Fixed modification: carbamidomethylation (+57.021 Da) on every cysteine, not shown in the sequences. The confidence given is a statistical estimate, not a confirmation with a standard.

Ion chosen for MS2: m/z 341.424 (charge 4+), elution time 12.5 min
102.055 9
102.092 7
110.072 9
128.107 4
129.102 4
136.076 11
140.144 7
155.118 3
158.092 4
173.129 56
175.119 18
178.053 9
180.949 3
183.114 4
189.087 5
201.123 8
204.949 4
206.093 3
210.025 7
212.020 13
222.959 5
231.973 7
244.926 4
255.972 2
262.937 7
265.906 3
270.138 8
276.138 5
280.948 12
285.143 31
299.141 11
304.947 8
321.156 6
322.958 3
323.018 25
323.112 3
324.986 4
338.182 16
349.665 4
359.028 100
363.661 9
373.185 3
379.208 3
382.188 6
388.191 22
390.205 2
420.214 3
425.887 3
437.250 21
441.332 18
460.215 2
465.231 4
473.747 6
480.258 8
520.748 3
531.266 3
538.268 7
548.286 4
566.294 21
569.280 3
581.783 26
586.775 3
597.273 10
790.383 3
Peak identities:
m/z 173.129: a2
m/z 581.783: y9^2
m/z 388.191: y9^3
m/z 566.294: y4
m/z 437.250: y3
m/z 175.119: y1
m/z 338.182: y2
m/z 136.076: immonium Y
m/z 102.055: immonium E
m/z 110.072: immonium H
m/z 201.123: b2
m/z 538.268: y8^2
m/z 321.156: y2-17
m/z 473.747: y7^2
m/z 548.286: y4-18
m/z 183.114: b2-18
m/z 158.092: y1-17
m/z 465.231: y7-17^2
m/z 373.185: internal-SER
m/z 425.887: y10^3
m/z 790.383: y6
m/z 460.215: internal-SERS
Top hit: SLSERSHEVYR (99%)
Explained intensity: 41%; Bond coverage: 9 of 10; From protein: Protamine-2 (PRM2, P04554); Organism: Homo sapiens; Order not shown by the fragments: S6-H7

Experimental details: Origin (species): Homo sapiens. Sample details: material: ejaculated spermatozoa. Protease used: trypsin. Acquired with HCD fragmentation.